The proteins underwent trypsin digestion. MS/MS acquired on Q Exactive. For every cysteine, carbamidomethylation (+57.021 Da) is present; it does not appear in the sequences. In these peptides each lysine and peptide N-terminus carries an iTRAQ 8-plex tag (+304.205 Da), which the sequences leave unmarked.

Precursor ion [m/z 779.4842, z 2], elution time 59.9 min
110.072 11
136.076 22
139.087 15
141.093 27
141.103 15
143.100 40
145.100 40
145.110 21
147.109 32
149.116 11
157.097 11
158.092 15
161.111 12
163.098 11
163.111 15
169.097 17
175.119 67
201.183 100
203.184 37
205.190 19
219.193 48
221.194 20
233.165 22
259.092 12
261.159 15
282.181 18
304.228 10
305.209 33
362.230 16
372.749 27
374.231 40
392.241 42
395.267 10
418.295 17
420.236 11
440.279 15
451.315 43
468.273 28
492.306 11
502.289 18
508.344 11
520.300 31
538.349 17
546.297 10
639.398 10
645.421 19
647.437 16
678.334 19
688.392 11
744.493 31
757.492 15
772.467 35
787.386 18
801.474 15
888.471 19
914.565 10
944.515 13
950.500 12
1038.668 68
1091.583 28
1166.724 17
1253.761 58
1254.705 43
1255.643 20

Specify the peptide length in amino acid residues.
A total of 12 residues.

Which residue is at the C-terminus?
R, that is, arginine.

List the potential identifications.
SQPAILLLTAAR
Confidence: 99%
Other candidates: -

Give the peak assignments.
158.092 (y1-NH3) | 175.119 (y1) | 282.181 (int(PAI)) | 392.241 (b1) | 395.267 (int(PAIL)) | 492.306 (a2) | 502.289 (b2-H2O) | 520.300 (b2) | 688.392 (b4) | 757.492 (y7) | 801.474 (b5) | 914.565 (b6) | 1038.668 (y10) | 1166.724 (y11)
Likely also present: YFGDIISVGQR [z=2] - 546.297 (y5) | 772.467 (y7) | 944.515 (y9) | 1091.583 (y10)